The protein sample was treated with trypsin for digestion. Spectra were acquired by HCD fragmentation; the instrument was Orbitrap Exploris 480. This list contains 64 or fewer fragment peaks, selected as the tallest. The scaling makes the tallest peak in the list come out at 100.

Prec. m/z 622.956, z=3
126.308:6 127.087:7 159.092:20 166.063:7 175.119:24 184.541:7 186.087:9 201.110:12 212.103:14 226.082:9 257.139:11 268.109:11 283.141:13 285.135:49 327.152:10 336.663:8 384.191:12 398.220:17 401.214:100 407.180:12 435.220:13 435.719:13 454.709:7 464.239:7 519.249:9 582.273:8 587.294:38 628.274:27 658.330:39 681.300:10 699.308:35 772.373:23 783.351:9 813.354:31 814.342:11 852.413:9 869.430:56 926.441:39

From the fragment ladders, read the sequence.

At charge 3+, a precursor m/z of 622.956 gives a neutral mass of 1865.846 Da.

The y ladder begins at 19.018 (water plus a proton) and is read from the C-terminus:
y1 175.119: +156.101 = R
y3 401.214: +226.095 = a mass that would fit E + P
y4 587.294: +186.080 = W
y5 658.330: +71.036 = A
y6 772.373: +114.043 = N
y7 869.430: +97.057 = P
y8 926.441: +57.011 = G
Whole peptide (MH+) minus the last y ion: 940.41 = a gap that this step does not resolve

b series, N-terminal residue first, counted from a proton (1.007):
b2 285.135: +284.128 = a mass that would fit F + H
b3 398.220: +113.085 = L/I
b5 628.274: +230.054 = a mass that would fit D + D
b6 699.308: +71.034 = A
b7 813.354: +114.046 = N

Joining the ladders at b 813.354 and y 926.441: 128.07 = Q

So far the sequence reads <284.128>L<230.054>ANQGPNAW<226.095>R, with masses in place of the unread parts. Any L could be I.

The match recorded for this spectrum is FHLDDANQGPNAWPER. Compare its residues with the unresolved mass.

FH weighs 284.127, for the gap of 284.128.
DD weighs 230.054, for the gap of 230.054.
PE weighs 226.095, for the gap of 226.095.
Peptide mass: 1865.845 Da (calculated).

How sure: secure, 99%
Labelled peaks: y1 +R = 175.119, y3 +PE = 401.214, y3^2+ = 201.110, y4 +W = 587.294, y5 +A = 658.330, y6 +N = 772.373, y7 +P = 869.430, y7^2+ = 435.220, y8 +G = 926.441, b2 +FH = 285.135, b3 +L = 398.220, b5 +DD = 628.274, b6 +A = 699.308, b7 +N = 813.354, b7^2+ = 407.180, y3-NH3 = 384.191, y9-NH3^2+ = 519.249, y14-NH3^2+ = 783.351, b6-H2O = 681.300, a2 = 257.139, int(AN) = 186.087, int(PN) = 212.103, int(QGP) = 283.141, immonium W = 159.092, y7^2+ M+1 = 435.719